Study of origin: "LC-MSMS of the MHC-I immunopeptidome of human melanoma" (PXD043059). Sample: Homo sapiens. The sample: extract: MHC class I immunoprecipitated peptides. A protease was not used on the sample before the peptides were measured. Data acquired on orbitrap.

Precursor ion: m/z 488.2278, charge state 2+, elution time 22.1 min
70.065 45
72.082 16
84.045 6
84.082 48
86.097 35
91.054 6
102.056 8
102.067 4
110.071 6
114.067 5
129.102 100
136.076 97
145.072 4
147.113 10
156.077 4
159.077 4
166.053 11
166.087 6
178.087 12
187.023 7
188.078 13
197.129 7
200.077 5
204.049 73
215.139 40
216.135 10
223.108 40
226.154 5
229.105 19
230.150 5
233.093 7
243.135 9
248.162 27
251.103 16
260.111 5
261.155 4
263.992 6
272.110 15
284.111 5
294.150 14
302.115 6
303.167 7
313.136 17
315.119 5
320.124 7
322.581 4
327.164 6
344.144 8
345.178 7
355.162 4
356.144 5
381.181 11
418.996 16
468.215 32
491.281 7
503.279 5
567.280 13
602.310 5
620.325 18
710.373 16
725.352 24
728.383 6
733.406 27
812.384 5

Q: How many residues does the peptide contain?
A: It contains 9 residues.

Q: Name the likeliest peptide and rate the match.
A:
  YSSAVSSKM(ox), probability 99%

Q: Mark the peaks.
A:
mz,ion
72.08,Imm-V
84.08,Imm-K-NH3
102.06,y1-CH4SO
136.08,Imm-Y
166.05,y1
223.11,a2
230.15,y2-CH4SO
233.09,b2-H2O
251.10,b2
294.15,y2
303.17,int(SSK)
320.12,b3-H2O
345.18,int(SSAV)
381.18,y3
468.22,y4
567.28,y5
725.35,y7
812.38,y8

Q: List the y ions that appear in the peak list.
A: y1, y2, y3, y4, y5, y7 and y8.

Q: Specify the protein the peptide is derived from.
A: F-box/LRR-repeat protein 5 (FBXL5, Q9UKA1), residues 339 to 347.

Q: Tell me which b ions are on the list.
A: b2.